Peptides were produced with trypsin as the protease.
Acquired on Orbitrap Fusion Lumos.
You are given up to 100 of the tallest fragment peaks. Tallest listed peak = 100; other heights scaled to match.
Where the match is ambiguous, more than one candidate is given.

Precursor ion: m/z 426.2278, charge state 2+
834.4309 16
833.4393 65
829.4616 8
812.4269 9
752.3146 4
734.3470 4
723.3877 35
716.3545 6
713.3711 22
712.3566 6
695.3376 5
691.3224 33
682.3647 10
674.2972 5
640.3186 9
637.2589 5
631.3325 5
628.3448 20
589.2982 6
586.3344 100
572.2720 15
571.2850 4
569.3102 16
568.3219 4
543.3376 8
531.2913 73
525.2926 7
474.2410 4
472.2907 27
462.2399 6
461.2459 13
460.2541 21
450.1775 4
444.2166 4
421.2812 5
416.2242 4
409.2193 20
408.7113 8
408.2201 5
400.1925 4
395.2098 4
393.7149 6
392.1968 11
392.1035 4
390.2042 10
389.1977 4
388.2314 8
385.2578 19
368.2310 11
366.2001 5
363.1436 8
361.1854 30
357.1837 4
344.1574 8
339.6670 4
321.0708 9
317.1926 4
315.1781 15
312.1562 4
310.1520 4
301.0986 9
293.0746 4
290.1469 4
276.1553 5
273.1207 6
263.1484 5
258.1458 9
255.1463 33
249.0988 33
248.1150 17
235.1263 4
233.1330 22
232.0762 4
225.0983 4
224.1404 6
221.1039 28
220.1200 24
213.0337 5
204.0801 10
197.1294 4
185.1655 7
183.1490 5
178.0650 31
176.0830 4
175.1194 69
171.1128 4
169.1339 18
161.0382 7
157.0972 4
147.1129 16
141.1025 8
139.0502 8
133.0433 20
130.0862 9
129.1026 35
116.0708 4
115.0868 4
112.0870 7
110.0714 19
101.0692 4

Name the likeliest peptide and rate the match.
QHNSPLR
ID confidence: fairly high, 95%

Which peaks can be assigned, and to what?
a_1 101.0692; immonium H 110.0714; immonium R-NH3 112.0870; y_1 175.1194; b_4-H2O(2+) 225.0983; b_2-H2O 248.1150; b_2-NH3 249.0988; b_3-NH3 363.1436; y_3-NH3 368.2310; y_3 385.2578; b_4-NH3 450.1775; y_4 472.2907; y_5-H2O 568.3219; y_5-NH3 569.3102; y_5 586.3344; y_6 723.3877
Looks chimeric with: C[+57.0215]C[+57.0215]AVADR (2+, m/z 426.18): y_2 290.1469; b_2 321.0708; y_3 361.1854; y_4 460.2541; y_5 531.2913; y_6 691.3224